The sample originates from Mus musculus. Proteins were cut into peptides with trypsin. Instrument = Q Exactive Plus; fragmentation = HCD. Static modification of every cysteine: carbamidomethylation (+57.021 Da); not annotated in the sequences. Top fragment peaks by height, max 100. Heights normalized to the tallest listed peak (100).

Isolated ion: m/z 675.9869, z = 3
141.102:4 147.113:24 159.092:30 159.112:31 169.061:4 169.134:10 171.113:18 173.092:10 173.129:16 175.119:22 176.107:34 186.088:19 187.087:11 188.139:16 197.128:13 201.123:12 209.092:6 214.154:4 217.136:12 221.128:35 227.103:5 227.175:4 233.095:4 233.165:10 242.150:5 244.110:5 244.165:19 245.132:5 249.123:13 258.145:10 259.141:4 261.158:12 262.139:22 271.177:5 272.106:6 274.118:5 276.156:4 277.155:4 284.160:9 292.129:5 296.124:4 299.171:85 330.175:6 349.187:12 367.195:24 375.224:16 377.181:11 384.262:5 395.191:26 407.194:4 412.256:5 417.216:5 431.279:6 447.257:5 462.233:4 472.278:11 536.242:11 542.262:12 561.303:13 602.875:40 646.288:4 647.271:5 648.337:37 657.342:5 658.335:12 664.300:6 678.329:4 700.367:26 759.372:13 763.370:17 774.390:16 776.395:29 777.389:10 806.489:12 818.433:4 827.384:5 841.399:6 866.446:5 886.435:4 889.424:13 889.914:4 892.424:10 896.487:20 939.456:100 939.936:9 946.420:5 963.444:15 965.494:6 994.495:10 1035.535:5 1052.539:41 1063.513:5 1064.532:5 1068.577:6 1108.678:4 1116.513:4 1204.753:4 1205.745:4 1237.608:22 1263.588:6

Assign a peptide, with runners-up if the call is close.
FTDDLRESVAEVQEMEK (confidence 0.99)

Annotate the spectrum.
{"y1": 147.113, "a2": 221.128, "b2": 249.123, "y2-H2O": 258.145, "y2": 276.156, "y3": 407.194, "y4": 536.242, "y5-H2O": 646.288, "y5-NH3": 647.271, "y5": 664.300, "y6": 763.370, "y13 2+": 774.390, "y15 2+": 889.424, "y7": 892.424, "y16 2+": 939.936, "b8-H2O": 946.420, "y8": 963.444, "b9": 1063.513, "b10-H2O": 1116.513, "b11": 1263.588}

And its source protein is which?
IQ motif and SEC7 domain-containing protein 1 (Iqsec1, Q8R0S2), residues 851 to 867.